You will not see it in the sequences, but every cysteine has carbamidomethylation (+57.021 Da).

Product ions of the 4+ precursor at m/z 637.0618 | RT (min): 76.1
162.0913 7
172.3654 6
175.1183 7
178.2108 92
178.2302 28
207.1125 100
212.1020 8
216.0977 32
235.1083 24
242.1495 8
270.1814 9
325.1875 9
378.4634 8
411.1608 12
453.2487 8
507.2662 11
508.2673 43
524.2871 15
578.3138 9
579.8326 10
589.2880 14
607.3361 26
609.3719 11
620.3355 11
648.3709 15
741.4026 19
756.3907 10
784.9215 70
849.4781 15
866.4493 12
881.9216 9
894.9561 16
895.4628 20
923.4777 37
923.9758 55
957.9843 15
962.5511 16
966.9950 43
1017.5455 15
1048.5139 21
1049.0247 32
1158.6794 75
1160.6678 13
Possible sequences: {"SFTNYSGGYSADHPVIK[GG]VFWR": "firm"}
Formula: C118H165N31O33 | Cleavages seen: 15 of 20 | From protein: Ubiquitin-protein ligase E3C (UBE3C, Q15386) | Position in protein: 978-998 | Precursor neutral mass: 2544.218 Da | Residues the ladder does not order: S1-F2, T3-N4, A11-D12, P14-V15, F19-W20
Ions assigned: y1 (175.1183), a2 (207.1125), int. TN (216.0977), b2 (235.1083), int. SADH (411.1608), y3 (508.2673), y8²⁺ (579.8326), y4 (607.3361), y9²⁺ (648.3709), y11²⁺ (741.4026), y12²⁺ (784.9215), y5 (849.4781), y13²⁺ (866.4493), y14²⁺ (894.9561), y14²⁺ 13C (895.4628), y15²⁺ (923.4777), y15²⁺ 13C (923.9758), y16-H2O²⁺ (957.9843), y6 (962.5511), y16²⁺ (966.9950), y17²⁺ (1048.5139), y17²⁺ 13C (1049.0247), y8 (1158.6794)

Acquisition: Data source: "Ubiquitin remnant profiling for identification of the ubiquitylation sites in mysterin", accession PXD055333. Sample from Homo sapiens. enzyme=trypsin. Data were collected with HCD fragmentation on Orbitrap Fusion Lumos.